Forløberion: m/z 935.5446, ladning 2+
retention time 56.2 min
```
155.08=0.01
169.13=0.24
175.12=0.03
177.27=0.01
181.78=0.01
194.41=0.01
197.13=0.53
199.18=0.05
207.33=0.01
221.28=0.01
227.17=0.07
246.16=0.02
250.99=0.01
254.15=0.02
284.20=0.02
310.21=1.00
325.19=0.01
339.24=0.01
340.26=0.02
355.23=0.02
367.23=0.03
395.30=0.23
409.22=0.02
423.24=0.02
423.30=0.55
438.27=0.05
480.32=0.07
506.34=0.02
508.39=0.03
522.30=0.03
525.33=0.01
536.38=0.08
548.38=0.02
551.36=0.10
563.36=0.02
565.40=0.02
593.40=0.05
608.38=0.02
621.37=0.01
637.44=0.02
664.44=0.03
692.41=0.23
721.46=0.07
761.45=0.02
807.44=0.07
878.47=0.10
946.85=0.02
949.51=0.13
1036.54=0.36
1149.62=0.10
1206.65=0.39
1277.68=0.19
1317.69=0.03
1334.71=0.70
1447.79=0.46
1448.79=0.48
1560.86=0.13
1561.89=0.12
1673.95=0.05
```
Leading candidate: PVLIIGAGLSAADAVLYAR, high
Modifications: none; Chemical formula: C86H144N22O24; Error: +1.2 ppm; Explained intensity: 91%; Backbone bonds with an ion: 17 of 18; Source protein: Oxidative stress-induced growth inhibitor 1 (OSGIN1, Q9UJX0); Taxon: Homo sapiens; Precursor neutral mass: 1869.075 Da; Stretches of unproven order: P1-V2
Annotated peaks: 175.12 -> y1, 246.16 -> y2, 409.22 -> y3, 522.30 -> y4, 621.37 -> y5, 692.41 -> y6, 807.44 -> y7, 878.47 -> y8, 949.51 -> y9, 1036.54 -> y10, 1149.62 -> y11, 1206.65 -> y12, 1277.68 -> y13, 1334.71 -> y14, 1447.79 -> y15, 1560.86 -> y16, 1673.95 -> y17, 197.13 -> b2, 310.21 -> b3, 423.30 -> b4, 536.38 -> b5, 593.40 -> b6, 664.44 -> b7, 721.46 -> b8, 1317.69 -> y14-NH3, 169.13 -> a2, 395.30 -> a4, 508.39 -> a5, 199.18 -> internal LI-CO, 227.17 -> internal LI, 284.20 -> internal IIG, 340.26 -> internal LII, 355.23 -> internal IIGA, 1448.79 -> y15 iso1

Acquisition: Sample source (organism): Homo sapiens. These are HCD spectra.